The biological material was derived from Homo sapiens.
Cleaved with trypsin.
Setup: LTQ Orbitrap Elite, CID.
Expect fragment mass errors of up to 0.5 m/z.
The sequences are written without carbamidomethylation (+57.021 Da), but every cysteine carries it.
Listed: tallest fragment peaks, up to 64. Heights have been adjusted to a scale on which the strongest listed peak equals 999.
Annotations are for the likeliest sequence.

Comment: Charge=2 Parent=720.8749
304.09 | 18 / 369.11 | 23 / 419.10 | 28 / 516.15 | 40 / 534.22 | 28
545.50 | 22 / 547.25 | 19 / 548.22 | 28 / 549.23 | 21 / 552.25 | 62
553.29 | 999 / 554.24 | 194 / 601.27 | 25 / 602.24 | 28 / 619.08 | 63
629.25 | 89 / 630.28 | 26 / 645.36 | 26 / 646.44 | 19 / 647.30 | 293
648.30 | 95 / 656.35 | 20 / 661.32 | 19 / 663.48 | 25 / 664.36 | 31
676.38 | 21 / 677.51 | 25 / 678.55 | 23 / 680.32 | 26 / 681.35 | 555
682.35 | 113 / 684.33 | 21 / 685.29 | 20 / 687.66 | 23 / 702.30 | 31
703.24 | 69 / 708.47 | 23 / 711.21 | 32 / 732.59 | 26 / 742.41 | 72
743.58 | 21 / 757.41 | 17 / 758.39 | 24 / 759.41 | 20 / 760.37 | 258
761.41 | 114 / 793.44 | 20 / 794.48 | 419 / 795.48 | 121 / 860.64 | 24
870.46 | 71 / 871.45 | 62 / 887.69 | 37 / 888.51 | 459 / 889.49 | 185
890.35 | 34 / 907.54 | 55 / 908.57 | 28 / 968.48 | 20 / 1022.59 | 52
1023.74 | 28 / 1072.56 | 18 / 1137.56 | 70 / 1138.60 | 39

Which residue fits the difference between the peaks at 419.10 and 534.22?
gap=115.12; residue=aspartate (D); residue mass=115.03

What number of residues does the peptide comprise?
Peptide length = 13 residues.

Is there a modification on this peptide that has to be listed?
Yes, it carries a heavy SILAC label on R13.

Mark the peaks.
y3 (369.11); y5 (553.29); y6 (681.35); y7 (794.48); y8 (907.54); y9 (1022.59); y10 (1137.56); b4 (419.10); b5 (534.22); b6 (647.30); b7 (760.37); b8 (888.51); b10 (1072.56); y6-NH3 (664.36); b5-H2O (516.15); b6-H2O (629.25); b7-H2O (742.41); b8-H2O (870.46); b9-NH3 (968.48); y5 M+1 (554.24); b6-H2O M+1 (630.28); b6 M+1 (648.30); y6 M+1 (682.35); b7-H2O M+1 (743.58); b7 M+1 (761.41); y7 M+1 (795.48); y8 M+1 (908.57); y9 M+1 (1023.74); y10 M+1 (1138.60)

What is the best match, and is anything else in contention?
GFVDDIIQPSSTR(+6)
Assignment confidence: almost certain

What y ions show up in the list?
y3, y5, y6, y7, y8, y9 and y10.

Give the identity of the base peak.
m/z 553.29 corresponds to y5, i.e. the last 5 residues (PSSTR), charge 1+.